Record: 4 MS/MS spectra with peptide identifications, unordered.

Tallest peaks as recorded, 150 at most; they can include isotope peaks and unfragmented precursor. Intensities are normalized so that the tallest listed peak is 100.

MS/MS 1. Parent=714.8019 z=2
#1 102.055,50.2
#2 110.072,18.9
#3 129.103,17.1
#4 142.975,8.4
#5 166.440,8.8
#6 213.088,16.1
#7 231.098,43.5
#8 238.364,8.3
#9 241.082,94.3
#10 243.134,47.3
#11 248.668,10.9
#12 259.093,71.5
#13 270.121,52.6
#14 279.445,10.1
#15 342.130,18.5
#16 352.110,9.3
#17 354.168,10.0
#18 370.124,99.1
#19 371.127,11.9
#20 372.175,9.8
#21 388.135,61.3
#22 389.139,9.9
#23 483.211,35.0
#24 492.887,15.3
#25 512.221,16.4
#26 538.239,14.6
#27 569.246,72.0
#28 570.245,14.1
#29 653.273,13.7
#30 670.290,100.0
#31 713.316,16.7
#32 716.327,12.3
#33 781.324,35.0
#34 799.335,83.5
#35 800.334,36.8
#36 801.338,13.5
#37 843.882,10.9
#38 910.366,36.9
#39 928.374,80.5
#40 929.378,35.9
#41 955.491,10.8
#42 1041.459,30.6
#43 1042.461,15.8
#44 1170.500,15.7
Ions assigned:
ion	m/z
y2 +HN	270.121
y4 +NQ	512.221
y5 +G	569.246
y6 +T	670.290
y7 +E	799.335
y8 +E	928.374
y9 +L	1041.459
y10 +E	1170.500
b2 +EE	259.093
b3 +E	388.135
y7-H2O	781.324
y8-H2O	910.366
b2-H2O	241.082
b3-H2O	370.124
b4-H2O	483.211
a1	102.055
a2	231.098
internal EL	243.134
internal EEL-H2O	354.168
internal EEL	372.175
H immonium	110.072
b3-H2O isotope	371.127
b3 isotope	389.139
y5 isotope	570.245
y7 isotope	800.334
y7 2nd isotope	801.338
y8 isotope	929.378
y9 isotope	1042.461
ID: EEELEETGNQHN
Estimated probability: 0.99
From protein: Pinin (PNN, Q9H307)

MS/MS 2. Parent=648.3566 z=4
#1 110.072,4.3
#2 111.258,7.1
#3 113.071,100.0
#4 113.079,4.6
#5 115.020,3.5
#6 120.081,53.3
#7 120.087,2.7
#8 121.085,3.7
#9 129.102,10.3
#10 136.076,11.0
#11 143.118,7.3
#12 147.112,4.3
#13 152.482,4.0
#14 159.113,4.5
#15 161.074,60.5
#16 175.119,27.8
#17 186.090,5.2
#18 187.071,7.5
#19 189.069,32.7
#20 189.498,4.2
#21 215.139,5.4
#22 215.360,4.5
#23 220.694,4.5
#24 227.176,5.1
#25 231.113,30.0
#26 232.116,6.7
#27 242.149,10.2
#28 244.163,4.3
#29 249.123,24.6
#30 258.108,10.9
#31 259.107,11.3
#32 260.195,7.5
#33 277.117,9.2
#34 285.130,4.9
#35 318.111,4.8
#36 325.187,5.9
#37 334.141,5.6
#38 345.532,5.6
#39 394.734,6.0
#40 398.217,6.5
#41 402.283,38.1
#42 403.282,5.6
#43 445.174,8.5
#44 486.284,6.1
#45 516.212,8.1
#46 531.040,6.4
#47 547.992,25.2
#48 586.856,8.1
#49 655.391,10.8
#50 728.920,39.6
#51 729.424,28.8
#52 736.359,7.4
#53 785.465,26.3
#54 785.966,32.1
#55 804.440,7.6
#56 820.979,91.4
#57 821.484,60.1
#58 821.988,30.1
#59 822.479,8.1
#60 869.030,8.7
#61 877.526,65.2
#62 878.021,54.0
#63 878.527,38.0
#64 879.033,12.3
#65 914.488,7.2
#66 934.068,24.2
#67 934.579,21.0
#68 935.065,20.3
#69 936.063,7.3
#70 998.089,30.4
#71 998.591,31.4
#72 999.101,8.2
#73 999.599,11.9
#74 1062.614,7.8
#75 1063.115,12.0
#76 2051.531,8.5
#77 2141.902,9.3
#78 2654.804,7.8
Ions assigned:
ion	m/z
y1 +R	175.119
y3 +KV	402.283
y10++	586.856
y11++ +H	655.391
y12++ +F	728.920
y12+++	486.284
y13++ +L	785.465
y14++ +A	820.979
y15++ +I	877.526
y16++ +I	934.068
y18++ +GA	998.089
y19++ +E	1062.614
internal EG	187.071
internal II	227.176
internal GAI	242.149
internal EF-CO	249.123
internal EGA	258.108
internal EF-H2O	259.107
internal EF	277.117
internal FEG	334.141
internal LFH	398.217
H immonium	110.072
F immonium	120.081
F immonium isotope	121.085
y3 isotope	403.282
y12++ isotope	729.424
y13++ isotope	785.966
y14++ isotope	821.484
y14++ 2nd isotope	821.988
y15++ isotope	878.021
y15++ 2nd isotope	878.527
y15++ 3rd isotope	879.033
y18++ isotope	998.591
y18++ 2nd isotope	999.101
y18++ 3rd isotope	999.599
y19++ isotope	1063.115
ID: (carb)-M(ox)EFEGAIIALFHLLATRTDKVR
Estimated probability: 0.90
From protein: Protein transport protein Sec61 subunit alpha isoform 1 (SEC61A1, P61619)

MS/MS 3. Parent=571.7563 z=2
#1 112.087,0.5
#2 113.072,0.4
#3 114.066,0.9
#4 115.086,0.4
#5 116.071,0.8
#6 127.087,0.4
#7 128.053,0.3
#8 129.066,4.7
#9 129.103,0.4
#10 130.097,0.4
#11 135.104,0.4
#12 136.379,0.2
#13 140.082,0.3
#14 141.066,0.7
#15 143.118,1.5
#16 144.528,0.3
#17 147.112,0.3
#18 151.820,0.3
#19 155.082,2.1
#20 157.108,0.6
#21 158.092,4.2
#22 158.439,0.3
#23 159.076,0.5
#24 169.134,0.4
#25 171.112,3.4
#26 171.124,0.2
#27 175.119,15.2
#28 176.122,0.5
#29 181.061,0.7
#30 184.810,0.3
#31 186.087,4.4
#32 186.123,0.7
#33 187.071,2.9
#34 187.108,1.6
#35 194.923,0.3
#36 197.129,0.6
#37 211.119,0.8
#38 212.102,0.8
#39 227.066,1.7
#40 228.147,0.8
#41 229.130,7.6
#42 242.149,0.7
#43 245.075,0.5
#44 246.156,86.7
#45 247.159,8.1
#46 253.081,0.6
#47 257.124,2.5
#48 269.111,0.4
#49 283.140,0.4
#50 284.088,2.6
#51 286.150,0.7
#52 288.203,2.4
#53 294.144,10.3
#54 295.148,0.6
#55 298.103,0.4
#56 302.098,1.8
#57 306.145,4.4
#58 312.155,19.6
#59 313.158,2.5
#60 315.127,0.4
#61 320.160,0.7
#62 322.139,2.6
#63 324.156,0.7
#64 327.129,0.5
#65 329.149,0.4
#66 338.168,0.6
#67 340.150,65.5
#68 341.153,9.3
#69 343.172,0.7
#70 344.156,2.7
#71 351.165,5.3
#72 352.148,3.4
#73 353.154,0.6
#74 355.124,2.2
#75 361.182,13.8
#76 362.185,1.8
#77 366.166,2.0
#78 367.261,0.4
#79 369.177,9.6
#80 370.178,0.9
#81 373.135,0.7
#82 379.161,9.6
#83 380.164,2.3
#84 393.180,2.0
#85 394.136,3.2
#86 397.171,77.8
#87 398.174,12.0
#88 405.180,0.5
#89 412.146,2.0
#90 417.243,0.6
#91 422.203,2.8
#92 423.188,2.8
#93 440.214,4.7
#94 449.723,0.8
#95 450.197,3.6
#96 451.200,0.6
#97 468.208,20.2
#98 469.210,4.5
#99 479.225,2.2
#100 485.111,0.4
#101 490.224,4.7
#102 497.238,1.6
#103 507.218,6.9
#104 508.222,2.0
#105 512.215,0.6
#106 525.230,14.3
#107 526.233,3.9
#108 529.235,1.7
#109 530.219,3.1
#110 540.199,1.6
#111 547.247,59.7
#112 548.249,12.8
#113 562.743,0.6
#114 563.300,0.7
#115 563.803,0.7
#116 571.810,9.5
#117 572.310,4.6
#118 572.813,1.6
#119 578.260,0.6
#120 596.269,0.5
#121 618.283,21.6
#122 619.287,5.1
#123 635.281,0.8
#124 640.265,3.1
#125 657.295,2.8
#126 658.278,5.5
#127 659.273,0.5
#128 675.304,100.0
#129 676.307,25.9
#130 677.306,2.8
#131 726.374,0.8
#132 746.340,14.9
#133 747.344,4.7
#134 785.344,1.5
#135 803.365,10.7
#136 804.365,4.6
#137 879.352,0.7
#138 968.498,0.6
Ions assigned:
ion	m/z
y1 +R	175.119
y2 +A	246.156
y3 +D	361.182
y4 +E	490.224
y5 +G	547.247
y6 +A	618.283
y7 +G	675.304
y8 +A	746.340
y9 +G	803.365
b2 +(pyro)-QD	227.066
b3 +L	340.150
b4 +G	397.171
b5 +A	468.208
b6 +G	525.230
b7 +A	596.269
y1-H2O	157.108
y1-NH3	158.092
y2-H2O	228.147
y2-NH3	229.130
y3-H2O	343.172
y3-NH3	344.156
y5-H2O	529.235
y5-NH3	530.219
y7-H2O	657.295
y7-NH3	658.278
y7-H2O++	329.149
y9-H2O++	393.180
y10-H2O++	449.723
b3-H2O	322.139
b4-H2O	379.161
b5-H2O	450.197
b6-H2O	507.218
b7-H2O	578.260
b8-H2O	635.281
b10-H2O	879.352
a3	312.155
a4	369.177
a5	440.214
a6	497.238
internal GA	129.066
internal LG-CO	143.118
internal GE-CO	159.076
internal LG	171.112
internal GAG	186.087
internal GE	187.071
internal LGA	242.149
internal ED	245.075
internal GAGA	257.124
internal GED-H2O	284.088
internal GED	302.098
internal GAGE	315.127
internal AGED	373.135
R-NH3 immonium	112.087
y1 isotope	176.122
y2 isotope	247.159
a3 isotope	313.158
b3 isotope	341.153
y3 isotope	362.185
a4 isotope	370.178
b4-H2O isotope	380.164
b4 isotope	398.174
b5-H2O isotope	451.200
b5 isotope	469.210
b6-H2O isotope	508.222
b6 isotope	526.233
y5 isotope	548.249
y6 isotope	619.287
y7 isotope	676.307
y7 2nd isotope	677.306
y8 isotope	747.344
y9 isotope	804.365
ID: (pyro)-QDLGAGAGEDAR
Estimated probability: 0.99
From protein: Kallikrein-5 (KLK5, Q9Y337)

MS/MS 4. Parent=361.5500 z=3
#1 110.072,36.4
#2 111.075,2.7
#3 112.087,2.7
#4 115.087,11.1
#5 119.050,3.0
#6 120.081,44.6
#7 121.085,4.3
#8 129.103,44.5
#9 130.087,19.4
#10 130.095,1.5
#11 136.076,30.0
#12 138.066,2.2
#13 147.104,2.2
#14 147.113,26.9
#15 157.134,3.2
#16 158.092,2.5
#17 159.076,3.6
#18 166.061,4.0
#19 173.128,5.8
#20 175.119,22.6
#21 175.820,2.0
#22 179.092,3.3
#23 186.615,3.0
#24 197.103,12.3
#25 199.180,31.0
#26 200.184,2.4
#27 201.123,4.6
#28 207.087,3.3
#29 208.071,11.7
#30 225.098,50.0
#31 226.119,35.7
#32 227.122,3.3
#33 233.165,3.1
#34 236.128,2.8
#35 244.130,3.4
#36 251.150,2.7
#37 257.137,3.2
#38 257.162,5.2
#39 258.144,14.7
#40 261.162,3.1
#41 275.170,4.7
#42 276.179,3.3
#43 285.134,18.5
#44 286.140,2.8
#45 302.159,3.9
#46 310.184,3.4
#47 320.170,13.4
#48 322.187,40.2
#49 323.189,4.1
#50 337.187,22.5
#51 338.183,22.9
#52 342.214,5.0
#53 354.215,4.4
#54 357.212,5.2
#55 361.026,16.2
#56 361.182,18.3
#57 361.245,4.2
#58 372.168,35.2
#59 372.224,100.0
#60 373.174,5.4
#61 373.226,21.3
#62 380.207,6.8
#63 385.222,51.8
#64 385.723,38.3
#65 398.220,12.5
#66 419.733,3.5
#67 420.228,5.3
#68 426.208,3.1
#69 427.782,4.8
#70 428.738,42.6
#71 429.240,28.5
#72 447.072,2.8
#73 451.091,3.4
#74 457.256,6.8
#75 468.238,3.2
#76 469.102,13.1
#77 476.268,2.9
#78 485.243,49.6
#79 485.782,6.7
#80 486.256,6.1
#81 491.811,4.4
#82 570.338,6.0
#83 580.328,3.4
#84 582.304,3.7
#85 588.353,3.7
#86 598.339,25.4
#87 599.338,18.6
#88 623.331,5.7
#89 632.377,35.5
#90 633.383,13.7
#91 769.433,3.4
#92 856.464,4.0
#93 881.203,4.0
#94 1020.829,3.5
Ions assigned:
ion	m/z
y1 +K	147.113
y2 +Q	275.170
y3 +P	372.224
y3++	186.615
y5 +FL	632.377
y6 +H	769.433
y6++	385.222
y7 +S	856.464
y7++	428.738
b5	598.339
y1-H2O	129.103
y1-NH3	130.087
y2-H2O	257.162
y2-NH3	258.144
y3-H2O	354.215
y7-H2O++	419.733
y7-NH3++	420.228
y8-H2O++	476.268
b5-H2O	580.328
a2	199.180
a5	570.338
internal LS-CO	173.128
internal SH-CO	197.103
internal LS	201.123
internal SH-H2O	207.087
internal SH	225.098
internal PQ	226.119
internal HF	285.134
internal LSH-H2O	320.170
internal LSH	338.183
internal SHF	372.168
internal HFL	398.220
H immonium	110.072
F immonium	120.081
H immonium isotope	111.075
F immonium isotope	121.085
a2 isotope	200.184
internal PQ isotope	227.122
internal HF isotope	286.140
internal SHF isotope	373.174
y3 isotope	373.226
y6++ isotope	385.723
y7++ isotope	429.240
b5 isotope	599.338
y5 isotope	633.383
ID: LLSHFLPQK
Estimated probability: 0.99
From protein: NmrA-like family domain-containing protein 1 (NMRAL1, Q9HBL8)

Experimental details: The sample analysed here came from Homo sapiens. For these spectra the fragmentation method was HCD.